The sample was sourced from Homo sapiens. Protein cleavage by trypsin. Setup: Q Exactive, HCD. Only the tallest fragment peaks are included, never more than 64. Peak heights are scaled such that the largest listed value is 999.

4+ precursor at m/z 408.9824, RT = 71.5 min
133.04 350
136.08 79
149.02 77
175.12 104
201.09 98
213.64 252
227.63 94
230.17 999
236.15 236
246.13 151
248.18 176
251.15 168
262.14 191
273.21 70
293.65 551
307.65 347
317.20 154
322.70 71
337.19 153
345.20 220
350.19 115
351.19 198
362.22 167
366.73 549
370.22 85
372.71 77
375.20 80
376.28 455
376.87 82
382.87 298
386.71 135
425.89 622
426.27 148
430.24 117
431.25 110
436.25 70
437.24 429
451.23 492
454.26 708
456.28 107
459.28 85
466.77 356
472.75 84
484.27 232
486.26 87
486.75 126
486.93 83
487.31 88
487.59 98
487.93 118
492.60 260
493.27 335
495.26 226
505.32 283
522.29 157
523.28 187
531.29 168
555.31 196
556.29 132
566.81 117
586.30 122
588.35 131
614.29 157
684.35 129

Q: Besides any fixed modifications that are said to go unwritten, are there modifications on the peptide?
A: Yes, this peptide has a TMT 6/10/11-plex tag on the N-terminus and a TMT 6/10/11-plex tag on K10.

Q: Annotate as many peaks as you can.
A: 376.28 y1, 505.32 y2, 366.73 y4(2+), 431.25 y5(2+), 466.77 y6(2+), 531.29 y7(2+), 566.81 y8(2+), 430.24 y9(3+), 345.20 b1, 251.15 b2(2+), 351.19 b4(2+), 386.71 b5(2+), 451.23 b6(2+), 486.75 b7(2+), 376.87 b8(3+), 487.31 y2-H2O, 322.70 y3-NH3(2+), 522.29 y7-H2O(2+), 484.27 b2-NH3, 555.31 b3-NH3, 684.35 b4-NH3, 556.29 b8-NH3(2+), 317.20 a1, 230.17 intact tag

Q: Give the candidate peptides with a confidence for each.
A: [+229.1629]-DRAEAEAREK[+229.1629]
Chance of being right: 99%

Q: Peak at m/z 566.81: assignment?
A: m/z 566.81 is due to y8(2+), that is, the last 8 residues (AEAEAREK), charge 2+.